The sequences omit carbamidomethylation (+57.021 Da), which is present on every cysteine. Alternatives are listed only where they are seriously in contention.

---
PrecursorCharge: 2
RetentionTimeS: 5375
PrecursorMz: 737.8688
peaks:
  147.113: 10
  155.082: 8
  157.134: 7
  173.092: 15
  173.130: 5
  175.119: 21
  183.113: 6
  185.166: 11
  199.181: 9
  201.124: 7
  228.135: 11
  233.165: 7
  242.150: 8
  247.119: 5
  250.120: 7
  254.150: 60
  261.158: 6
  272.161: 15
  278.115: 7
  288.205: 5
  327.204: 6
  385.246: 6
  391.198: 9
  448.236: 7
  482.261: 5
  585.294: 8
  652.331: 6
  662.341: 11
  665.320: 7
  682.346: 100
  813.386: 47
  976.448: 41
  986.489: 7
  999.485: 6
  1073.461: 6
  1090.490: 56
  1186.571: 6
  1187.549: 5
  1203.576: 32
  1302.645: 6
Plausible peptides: {"ATVLNYMPHCIR": "99%"}
Elemental formula: C64H103N19O17S2; Error: +0.7 ppm; Explained intensity: 83%; Backbone bonds with an ion: 10 of 11; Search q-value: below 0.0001; Residues the ladder does not order: A1-T2
Ion assignments:
155.082 → b2-H2O
173.092 → b2
173.130 → TV-CO internal
175.119 → y1
183.113 → TV-H2O internal
201.124 → TV internal
228.135 → LN internal
250.120 → NY-CO internal
254.150 → b3-H2O
272.161 → b3
278.115 → NY internal
288.205 → y2
327.204 → VLN internal
385.246 → b4
391.198 → LNY internal
448.236 → y3
482.261 → b5-NH3
585.294 → y4
665.320 → y5-NH3
682.346 → y5
813.386 → y6
976.448 → y7
1073.461 → y8-NH3
1090.490 → y8
1203.576 → y9
1302.645 → y10

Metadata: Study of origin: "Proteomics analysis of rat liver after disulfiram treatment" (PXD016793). In terms of species, the sample is from Rattus norvegicus. Conditions of this sample: strain: Sprague-Dawley; material: liver; treatment: disulfiram; dose: 100 mg/kg body weight; medium: standard diet; time: 12 weeks. Enzyme: trypsin. Spectra were recorded on Q Exactive using HCD fragmentation.